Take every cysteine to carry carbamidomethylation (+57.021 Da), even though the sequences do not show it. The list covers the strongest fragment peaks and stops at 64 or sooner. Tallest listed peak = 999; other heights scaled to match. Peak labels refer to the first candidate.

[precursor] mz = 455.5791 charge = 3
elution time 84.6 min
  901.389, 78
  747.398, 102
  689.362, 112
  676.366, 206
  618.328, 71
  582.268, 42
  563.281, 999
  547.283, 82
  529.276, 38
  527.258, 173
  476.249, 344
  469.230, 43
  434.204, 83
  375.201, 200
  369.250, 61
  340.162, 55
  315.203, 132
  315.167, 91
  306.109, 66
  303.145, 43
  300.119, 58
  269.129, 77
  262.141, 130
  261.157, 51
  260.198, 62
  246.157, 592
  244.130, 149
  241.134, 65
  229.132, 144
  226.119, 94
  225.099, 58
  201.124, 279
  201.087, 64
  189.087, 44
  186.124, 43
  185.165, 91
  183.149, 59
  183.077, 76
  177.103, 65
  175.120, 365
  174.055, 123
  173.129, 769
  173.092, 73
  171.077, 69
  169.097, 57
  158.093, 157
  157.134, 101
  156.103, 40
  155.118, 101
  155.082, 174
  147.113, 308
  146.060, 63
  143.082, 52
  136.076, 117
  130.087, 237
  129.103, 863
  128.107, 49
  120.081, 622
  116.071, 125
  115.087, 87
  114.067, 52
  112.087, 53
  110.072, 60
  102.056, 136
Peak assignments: imm. E = 102.06, imm. R-NH3 = 112.09, y1-NH3 = 158.09, y1 = 175.12, b2-H2O = 226.12, y2-NH3 = 229.13, b2 = 244.13, y2 = 246.16, int LAAL = 369.25, y3 = 375.20, b3 = 434.20, y4 = 476.25, b4-H2O = 529.28, b4 = 547.28, y5 = 563.28, b5 = 618.33, y6 = 676.37, b6 = 689.36, y7 = 747.40
Best match: KDW[Trp->Kynurenin]LAALSTEAR
Match confidence: 0.90
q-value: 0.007; From protein: Deacetylase PdaC domain-containing protein (HMPREF9195_01184, A0AA87NS56); Precursor neutral mass: 1363.715 Da

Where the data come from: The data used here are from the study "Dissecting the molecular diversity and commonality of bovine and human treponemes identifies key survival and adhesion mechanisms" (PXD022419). Sample details: organism: Treponema sp. T19; material: cell pellet. Protein cleavage by trypsin. Instrument used: Q Exactive.